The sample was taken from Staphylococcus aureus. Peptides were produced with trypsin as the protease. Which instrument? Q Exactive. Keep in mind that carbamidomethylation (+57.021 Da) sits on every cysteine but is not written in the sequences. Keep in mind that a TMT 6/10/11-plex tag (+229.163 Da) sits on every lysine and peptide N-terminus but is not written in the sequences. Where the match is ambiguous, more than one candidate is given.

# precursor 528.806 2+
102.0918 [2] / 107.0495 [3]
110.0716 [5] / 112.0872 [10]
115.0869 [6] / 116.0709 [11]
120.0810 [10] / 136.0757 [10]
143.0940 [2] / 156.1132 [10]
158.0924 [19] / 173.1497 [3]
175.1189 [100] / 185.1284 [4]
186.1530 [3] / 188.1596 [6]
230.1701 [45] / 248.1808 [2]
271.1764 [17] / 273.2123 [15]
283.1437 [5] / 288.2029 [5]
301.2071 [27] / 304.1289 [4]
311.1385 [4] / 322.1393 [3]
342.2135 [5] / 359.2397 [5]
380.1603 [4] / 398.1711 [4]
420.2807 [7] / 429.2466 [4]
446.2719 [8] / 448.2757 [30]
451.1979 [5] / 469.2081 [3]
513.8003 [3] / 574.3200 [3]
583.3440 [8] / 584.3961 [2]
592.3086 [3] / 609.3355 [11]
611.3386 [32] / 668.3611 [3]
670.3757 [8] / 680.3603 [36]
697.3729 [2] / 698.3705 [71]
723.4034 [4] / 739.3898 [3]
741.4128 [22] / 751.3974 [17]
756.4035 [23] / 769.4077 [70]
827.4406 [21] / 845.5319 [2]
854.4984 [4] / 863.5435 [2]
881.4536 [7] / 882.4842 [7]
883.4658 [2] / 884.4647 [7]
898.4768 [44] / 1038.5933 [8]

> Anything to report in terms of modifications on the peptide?
No modifications to list.

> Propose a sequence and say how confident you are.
{"AFYSAIR": "99%"}

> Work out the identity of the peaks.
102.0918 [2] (none) / 107.0495 [3] (none)
110.0716 [5] (none) / 112.0872 [10] (immonium R-NH3)
115.0869 [6] (none) / 116.0709 [11] (none)
120.0810 [10] (immonium F) / 136.0757 [10] (immonium Y)
143.0940 [2] (none) / 156.1132 [10] (none)
158.0924 [19] (y1-NH3) / 173.1497 [3] (none)
175.1189 [100] (y1) / 185.1284 [4] (internal AI)
186.1530 [3] (none) / 188.1596 [6] (none)
230.1701 [45] (cleaved tag) / 248.1808 [2] (none)
271.1764 [17] (y2-NH3) / 273.2123 [15] (a1)
283.1437 [5] (internal FY-CO) / 288.2029 [5] (y2)
301.2071 [27] (b1) / 304.1289 [4] (internal YSA-H2O)
311.1385 [4] (internal FY) / 322.1393 [3] (internal YSA)
342.2135 [5] (y3-NH3) / 359.2397 [5] (y3)
380.1603 [4] (internal FYS-H2O) / 398.1711 [4] (internal FYS)
420.2807 [7] (a2) / 429.2466 [4] (y4-NH3)
446.2719 [8] (y4) / 448.2757 [30] (b2)
451.1979 [5] (none) / 469.2081 [3] (internal FYSA)
513.8003 [3] (none) / 574.3200 [3] (none)
583.3440 [8] (a3) / 584.3961 [2] (none)
592.3086 [3] (y5-NH3) / 609.3355 [11] (y5)
611.3386 [32] (b3) / 668.3611 [3] (none)
670.3757 [8] (a4) / 680.3603 [36] (b4-H2O)
697.3729 [2] (none) / 698.3705 [71] (b4)
723.4034 [4] (none) / 739.3898 [3] (none)
741.4128 [22] (a5) / 751.3974 [17] (b5-H2O)
756.4035 [23] (y6) / 769.4077 [70] (b5)
827.4406 [21] (none) / 845.5319 [2] (none)
854.4984 [4] (a6) / 863.5435 [2] (none)
881.4536 [7] (none) / 882.4842 [7] (b6)
883.4658 [2] (none) / 884.4647 [7] (none)
898.4768 [44] (none) / 1038.5933 [8] (none)

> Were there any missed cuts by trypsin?
None were missed.

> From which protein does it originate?
Phosphate acyltransferase (plsX, P65738), residues 299 to 305.

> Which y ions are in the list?
y1, y2, y3, y4, y5 and y6.